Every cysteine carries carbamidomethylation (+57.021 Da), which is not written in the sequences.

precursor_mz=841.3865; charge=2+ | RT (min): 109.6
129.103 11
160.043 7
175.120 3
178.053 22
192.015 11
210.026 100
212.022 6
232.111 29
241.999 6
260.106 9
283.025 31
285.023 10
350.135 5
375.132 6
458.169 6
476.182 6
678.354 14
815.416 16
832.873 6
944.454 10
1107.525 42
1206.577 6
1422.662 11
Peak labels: 1107.525 y9 | 232.111 a2 | 815.416 y7 | 678.354 y6 | 1422.662 y12 | 944.454 y8 | 260.106 b2 | 375.132 b3 | 458.169 b4-H2O | 476.182 b4 | 832.873 p-NH3 2+ | 1206.577 y10 | 175.120 y1
Peptide matches:
* CVDTVYEHGEFAVR - 99%
Mods: only the fixed ones; Molecular formula: C73H108N20O24S; Monoisotopic mass: 1680.7566 Da; Mass error: +1.1 ppm; Matched intensity: 44%; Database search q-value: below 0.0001; Protein match: Transcription-repair-coupling factor (mfd, Q88KZ1); Order not shown by the fragments: C1-V2, G9-V13

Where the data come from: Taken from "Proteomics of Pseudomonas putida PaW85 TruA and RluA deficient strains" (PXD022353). Material from Pseudomonas putida KT2440 was analysed. The sample: strain: PaW85 (KT2440 isogenic); material: whole cells; genotype: wild type; medium: M9 glucose + casamino acids; time: mid-log phase. Peptides were generated by digestion with trypsin. The instrument in this experiment was LTQ Orbitrap XL.